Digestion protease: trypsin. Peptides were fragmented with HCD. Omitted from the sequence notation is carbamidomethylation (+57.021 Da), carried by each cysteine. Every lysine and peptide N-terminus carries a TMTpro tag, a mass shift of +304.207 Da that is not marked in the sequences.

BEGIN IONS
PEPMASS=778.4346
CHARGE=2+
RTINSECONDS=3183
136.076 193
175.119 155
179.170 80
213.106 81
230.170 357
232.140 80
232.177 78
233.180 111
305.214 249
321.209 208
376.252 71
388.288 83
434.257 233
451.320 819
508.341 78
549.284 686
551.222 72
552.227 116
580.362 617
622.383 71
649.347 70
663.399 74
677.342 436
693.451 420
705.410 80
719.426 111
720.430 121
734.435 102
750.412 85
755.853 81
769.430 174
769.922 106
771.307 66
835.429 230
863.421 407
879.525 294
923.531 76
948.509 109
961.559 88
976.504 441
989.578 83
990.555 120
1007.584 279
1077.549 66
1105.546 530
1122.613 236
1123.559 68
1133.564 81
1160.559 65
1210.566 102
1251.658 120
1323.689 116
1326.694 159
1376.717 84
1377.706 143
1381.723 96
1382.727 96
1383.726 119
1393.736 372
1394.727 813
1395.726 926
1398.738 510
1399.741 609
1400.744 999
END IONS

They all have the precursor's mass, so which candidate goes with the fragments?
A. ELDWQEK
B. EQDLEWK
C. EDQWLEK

C, which is EDQWLEK. The b and y ion matches total 6 for A, 6 for B and 12 for C.

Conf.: 99%
Annotated peaks:
305.214 → tag ion
434.257 → b1
451.320 → y1
549.284 → b2
580.362 → y2
649.347 → a3
677.342 → b3
693.451 → y3
769.430 → precursor-H2O²⁺
769.922 → precursor-NH3²⁺
835.429 → a4
863.421 → b4
879.525 → y4
948.509 → a5
976.504 → b5
989.578 → y5-H2O
990.555 → y5-NH3
1007.584 → y5
1077.549 → a6
1105.546 → b6
1122.613 → y6